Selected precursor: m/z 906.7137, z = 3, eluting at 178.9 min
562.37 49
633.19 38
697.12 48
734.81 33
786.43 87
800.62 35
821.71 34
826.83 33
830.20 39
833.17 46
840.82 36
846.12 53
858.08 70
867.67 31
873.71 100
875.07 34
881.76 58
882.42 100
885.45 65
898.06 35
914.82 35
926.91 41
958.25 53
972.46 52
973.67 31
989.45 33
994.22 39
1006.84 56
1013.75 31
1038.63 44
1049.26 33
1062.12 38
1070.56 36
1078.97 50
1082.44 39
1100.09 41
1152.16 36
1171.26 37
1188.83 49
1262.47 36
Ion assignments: 633.19 (y7); 833.17 (y9); 1262.47 (y13); 786.43 (b5); 972.46 (b6); 1078.97 (b17++); 873.71 (precursor-H3PO4+++)
Candidate peptides: {"[+229.1629]-DNLTLWTS[+79.9663]DTQGDEAEAGEGGEN": "40%", "[+229.1629]-DNLTLWT[+79.9663]SDTQGDEAEAGEGGEN": "25%", "[+229.1629]-DNLTLWTSDT[+79.9663]QGDEAEAGEGGEN": "25%"}
The doubt is over which residue is modified.
Protein's organism: Mus musculus
Observed mass: 2717.119 Da

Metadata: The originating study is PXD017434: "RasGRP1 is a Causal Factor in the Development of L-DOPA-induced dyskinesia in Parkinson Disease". Source organism: Mus musculus. Experimental condition: material: striatum; treatment: L-DOPA; extract: phosphopeptide enrichment (Fe-NTA). Digestion of the proteins employed trypsin. The instrument in this experiment was Orbitrap Fusion; ions were fragmented by CID. The fragment scans are low resolution (about ±0.5 m/z).